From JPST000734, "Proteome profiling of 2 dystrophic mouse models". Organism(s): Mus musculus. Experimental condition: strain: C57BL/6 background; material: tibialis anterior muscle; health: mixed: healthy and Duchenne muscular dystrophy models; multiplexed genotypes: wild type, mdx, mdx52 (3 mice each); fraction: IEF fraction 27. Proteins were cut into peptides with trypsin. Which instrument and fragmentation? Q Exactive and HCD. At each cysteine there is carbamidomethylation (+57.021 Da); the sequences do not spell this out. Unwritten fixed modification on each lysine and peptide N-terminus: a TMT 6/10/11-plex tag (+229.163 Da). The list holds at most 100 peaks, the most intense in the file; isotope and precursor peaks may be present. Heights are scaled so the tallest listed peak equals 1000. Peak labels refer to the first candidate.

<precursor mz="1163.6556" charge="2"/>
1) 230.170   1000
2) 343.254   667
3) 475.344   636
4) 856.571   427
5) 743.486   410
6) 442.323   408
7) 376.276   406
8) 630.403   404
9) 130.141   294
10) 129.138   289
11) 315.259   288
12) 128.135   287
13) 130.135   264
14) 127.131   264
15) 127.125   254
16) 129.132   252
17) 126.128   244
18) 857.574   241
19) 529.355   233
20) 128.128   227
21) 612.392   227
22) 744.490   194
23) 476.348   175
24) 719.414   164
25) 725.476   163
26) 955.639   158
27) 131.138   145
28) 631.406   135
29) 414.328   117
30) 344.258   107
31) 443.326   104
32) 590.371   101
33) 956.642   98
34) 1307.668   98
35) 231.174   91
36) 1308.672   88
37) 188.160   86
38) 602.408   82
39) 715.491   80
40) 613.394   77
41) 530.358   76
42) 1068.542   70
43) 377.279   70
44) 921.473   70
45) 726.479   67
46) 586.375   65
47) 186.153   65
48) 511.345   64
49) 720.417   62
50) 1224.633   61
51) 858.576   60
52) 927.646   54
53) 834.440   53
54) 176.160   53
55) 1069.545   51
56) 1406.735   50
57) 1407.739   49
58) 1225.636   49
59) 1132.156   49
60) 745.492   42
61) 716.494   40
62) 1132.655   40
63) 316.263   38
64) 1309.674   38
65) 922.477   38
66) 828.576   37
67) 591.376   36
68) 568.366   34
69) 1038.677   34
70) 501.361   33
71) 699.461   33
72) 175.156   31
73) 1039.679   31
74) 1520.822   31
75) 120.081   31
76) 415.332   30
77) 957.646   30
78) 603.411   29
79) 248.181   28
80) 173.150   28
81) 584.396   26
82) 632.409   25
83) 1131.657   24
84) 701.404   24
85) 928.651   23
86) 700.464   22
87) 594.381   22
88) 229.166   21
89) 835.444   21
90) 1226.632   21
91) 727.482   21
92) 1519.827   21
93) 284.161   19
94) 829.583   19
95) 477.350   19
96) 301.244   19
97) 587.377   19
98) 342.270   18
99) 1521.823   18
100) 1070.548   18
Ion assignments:
| m/z | ion |
|---|---|
| 376.28 | y1 |
| 475.34 | y2 |
| 590.37 | y3 |
| 719.41 | y4 |
| 834.44 | y5 |
| 921.47 | y6 |
| 1068.54 | y7 |
| 1224.63 | y9 |
| 343.25 | b1 |
| 442.32 | b2 |
| 529.36 | b3 |
| 630.40 | b4 |
| 743.49 | b5 |
| 856.57 | b6 |
| 955.64 | b7 |
| 701.40 | y4-H2O |
| 1307.67 | y10-CH4SO |
| 1406.74 | y11-CH4SO |
| 1519.83 | y12-CH4SO |
| 511.35 | b3-H2O |
| 612.39 | b4-H2O |
| 725.48 | b5-H2O |
| 1038.68 | b8-CH4SO |
| 315.26 | a1 |
| 414.33 | a2 |
| 501.36 | a3 |
| 602.41 | a4 |
| 715.49 | a5 |
| 828.58 | a6 |
| 927.65 | a7 |
| 1131.66 | precursor-CH4SO^2+ |
| 120.08 | imm F |
| 230.17 | tag ion |
| 126.13 | reporter ion |
| 127.13 | reporter ion |
| 127.13 | reporter ion |
| 128.13 | reporter ion |
| 128.14 | reporter ion |
| 129.13 | reporter ion |
| 129.14 | reporter ion |
| 130.14 | reporter ion |
| 130.14 | reporter ion |
| 131.14 | reporter ion |
| 231.17 | tag ion isotope |
| 316.26 | a1 isotope |
| 344.26 | b1 isotope |
| 377.28 | y1 isotope |
| 415.33 | a2 isotope |
| 443.33 | b2 isotope |
| 476.35 | y2 isotope |
| 477.35 | y2 2nd isotope |
| 530.36 | b3 isotope |
| 591.38 | y3 isotope |
| 603.41 | a4 isotope |
| 613.39 | b4-H2O isotope |
| 631.41 | b4 isotope |
| 632.41 | b4 2nd isotope |
| 716.49 | a5 isotope |
| 720.42 | y4 isotope |
| 726.48 | b5-H2O isotope |
| 727.48 | b5-H2O 2nd isotope |
| 744.49 | b5 isotope |
| 745.49 | b5 2nd isotope |
| 829.58 | a6 isotope |
| 835.44 | y5 isotope |
| 857.57 | b6 isotope |
| 858.58 | b6 2nd isotope |
| 922.48 | y6 isotope |
| 928.65 | a7 isotope |
| 956.64 | b7 isotope |
| 957.65 | b7 2nd isotope |
| 1039.68 | b8-CH4SO isotope |
| 1069.55 | y7 isotope |
| 1070.55 | y7 2nd isotope |
| 1132.16 | precursor-CH4SO^2+ isotope |
| 1132.66 | precursor-CH4SO^2+ 2nd isotope |
| 1225.64 | y9 isotope |
| 1226.63 | y9 2nd isotope |
| 1308.67 | y10-CH4SO isotope |
| 1309.67 | y10-CH4SO 2nd isotope |
| 1407.74 | y11-CH4SO isotope |
| 1520.82 | y12-CH4SO isotope |
| 1521.82 | y12-CH4SO 2nd isotope |
Candidates, best first:
* LVSTLLVM(ox)GVFSDEDVK: 99%
Modifications: oxidation on M8
Formula: C99[13C]8H178N20[15N]2O32S
Calculated monoisotopic mass: 2325.2907 Da
Intensity explained: 95%
Protein's organism: Mus musculus
Stretches of unproven order: G9-V10